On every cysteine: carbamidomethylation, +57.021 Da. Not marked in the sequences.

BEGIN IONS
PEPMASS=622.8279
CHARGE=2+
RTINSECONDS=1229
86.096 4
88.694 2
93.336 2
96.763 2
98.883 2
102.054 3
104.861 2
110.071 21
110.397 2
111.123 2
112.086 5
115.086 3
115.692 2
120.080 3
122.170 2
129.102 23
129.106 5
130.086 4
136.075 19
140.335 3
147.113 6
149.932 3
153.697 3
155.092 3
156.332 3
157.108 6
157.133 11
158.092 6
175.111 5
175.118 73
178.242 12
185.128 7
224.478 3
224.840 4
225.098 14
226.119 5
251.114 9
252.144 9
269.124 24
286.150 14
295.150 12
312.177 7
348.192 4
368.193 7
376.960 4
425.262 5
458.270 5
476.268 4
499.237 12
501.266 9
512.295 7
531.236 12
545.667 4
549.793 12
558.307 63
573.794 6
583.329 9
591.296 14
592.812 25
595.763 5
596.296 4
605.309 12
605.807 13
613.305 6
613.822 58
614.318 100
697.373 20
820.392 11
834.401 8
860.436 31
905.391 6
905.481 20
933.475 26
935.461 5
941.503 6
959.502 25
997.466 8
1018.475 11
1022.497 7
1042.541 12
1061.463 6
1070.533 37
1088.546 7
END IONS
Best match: ERVYNASIHR [0.99]
Modified residues: none
Elemental formula: C53H85N19O16
Mass error: -0.7 ppm
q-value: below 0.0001
Observed mass: 1243.641 Da
Residues whose order the peaks leave open: none
Labelled peaks: [(175.118, "y1"), (312.177, "y2"), (425.262, "y3"), (512.295, "y4"), (583.329, "y5"), (697.373, "y6"), (860.436, "y7"), (959.502, "y8"), (558.307, "y9 2+"), (286.150, "b2"), (820.392, "b7"), (933.475, "b8"), (1070.533, "b9"), (157.108, "y1-H2O"), (158.092, "y1-NH3"), (295.150, "y2-NH3"), (549.793, "y9-NH3 2+"), (269.124, "b2-NH3"), (368.193, "b3-NH3"), (102.054, "a1"), (905.481, "a8"), (1042.541, "a9"), (613.822, "parent-H2O 2+"), (614.318, "parent-NH3 2+"), (86.096, "immonium L/I"), (110.071, "immonium H"), (112.086, "immonium R-NH3"), (136.075, "immonium Y")]

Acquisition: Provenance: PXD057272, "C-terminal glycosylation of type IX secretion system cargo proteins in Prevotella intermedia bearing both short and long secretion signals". Sample source (organism): Prevotella intermedia ATCC 25611 = DSM 20706. Sample details: strain: ATCC 25611; medium: brain-heart infusion and tryptic soy broth with hemin, vitamin K and cysteine; time: 24 h growth. Digestion was done with trypsin. Spectra were acquired on Orbitrap Fusion Lumos.